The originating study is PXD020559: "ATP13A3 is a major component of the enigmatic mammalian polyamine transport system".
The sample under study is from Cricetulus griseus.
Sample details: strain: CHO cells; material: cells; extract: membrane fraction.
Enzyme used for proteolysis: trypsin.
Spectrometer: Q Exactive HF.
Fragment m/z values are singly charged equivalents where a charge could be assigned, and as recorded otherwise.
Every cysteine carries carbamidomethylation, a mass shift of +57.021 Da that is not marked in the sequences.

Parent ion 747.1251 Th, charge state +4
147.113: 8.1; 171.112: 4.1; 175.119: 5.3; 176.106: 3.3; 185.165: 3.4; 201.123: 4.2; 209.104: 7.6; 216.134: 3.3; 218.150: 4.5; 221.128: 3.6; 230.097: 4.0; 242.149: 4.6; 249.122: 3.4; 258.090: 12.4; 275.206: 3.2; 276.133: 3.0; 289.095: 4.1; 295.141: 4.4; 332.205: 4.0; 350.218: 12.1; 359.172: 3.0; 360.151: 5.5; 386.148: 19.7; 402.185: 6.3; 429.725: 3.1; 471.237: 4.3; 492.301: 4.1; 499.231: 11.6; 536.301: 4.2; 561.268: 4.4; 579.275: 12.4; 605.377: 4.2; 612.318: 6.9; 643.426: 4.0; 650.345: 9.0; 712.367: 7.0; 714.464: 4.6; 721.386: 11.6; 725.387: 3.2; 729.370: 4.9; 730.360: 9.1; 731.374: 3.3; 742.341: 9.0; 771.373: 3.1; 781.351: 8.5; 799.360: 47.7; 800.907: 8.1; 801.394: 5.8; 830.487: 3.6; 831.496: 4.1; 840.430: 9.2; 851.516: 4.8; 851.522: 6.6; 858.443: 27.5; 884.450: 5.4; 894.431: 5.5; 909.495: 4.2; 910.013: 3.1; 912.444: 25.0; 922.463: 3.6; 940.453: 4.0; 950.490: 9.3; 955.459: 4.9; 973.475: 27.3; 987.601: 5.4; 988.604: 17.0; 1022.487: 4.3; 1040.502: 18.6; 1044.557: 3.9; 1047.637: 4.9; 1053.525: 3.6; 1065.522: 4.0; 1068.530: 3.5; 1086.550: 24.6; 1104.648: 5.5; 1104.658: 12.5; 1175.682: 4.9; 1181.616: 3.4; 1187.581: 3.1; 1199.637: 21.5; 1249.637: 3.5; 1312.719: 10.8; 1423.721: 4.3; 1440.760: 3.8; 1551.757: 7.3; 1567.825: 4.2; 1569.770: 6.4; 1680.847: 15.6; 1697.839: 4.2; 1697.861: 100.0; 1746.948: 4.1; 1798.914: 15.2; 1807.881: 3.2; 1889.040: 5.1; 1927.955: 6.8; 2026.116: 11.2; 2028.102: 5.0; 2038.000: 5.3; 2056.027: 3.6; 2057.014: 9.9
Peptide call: KYESAYGIQFTPCQLLLDHANSSSKK 0.99
Modified residues: only the fixed ones | Elemental formula: C132H205N35O42S | Share of listed intensity explained: 67% | Bonds covered: 18 of 25 | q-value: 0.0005 | Protein: Trifunctional enzyme subunit alpha, mitochondrial (Hadha, G3GXQ3) | Measured neutral mass: 2984.471 Da
Fragment assignments: 147.113 [y1], 171.112 [int GI], 209.104 [int HA], 216.134 [y4-H2O++], 221.128 [int FT-CO], 230.097 [int PC-CO], 242.149 [int IQ], 249.122 [int FT], 258.090 [int PC], 275.206 [y2], 276.133 [int QF], 289.095 [int CQ], 360.151 [int ANSS], 386.148 [int PCQ], 429.725 [y8++], 499.231 [int PCQL], 536.301 [y5], 561.268 [b5-H2O], 579.275 [b5], 612.318 [int PCQLL], 650.345 [y6], 721.386 [y7], 742.341 [b6], 781.351 [b7-H2O], 799.360 [b7], 800.907 [y14++], 840.430 [y8-H2O], 858.443 [y8], 884.450 [a8], 894.431 [b8-H2O], 912.444 [b8], 955.459 [y9-H2O], 973.475 [y9], 1022.487 [b9-H2O], 1040.502 [b9], 1086.550 [y10], 1181.616 [y11-H2O], 1187.581 [b10], 1199.637 [y11], 1312.719 [y12], 1680.847 [y15-NH3], 1697.861 [y15], 1798.914 [y16], 1927.955 [y17-H2O], 2056.027 [y18-H2O], 2057.014 [y18-NH3]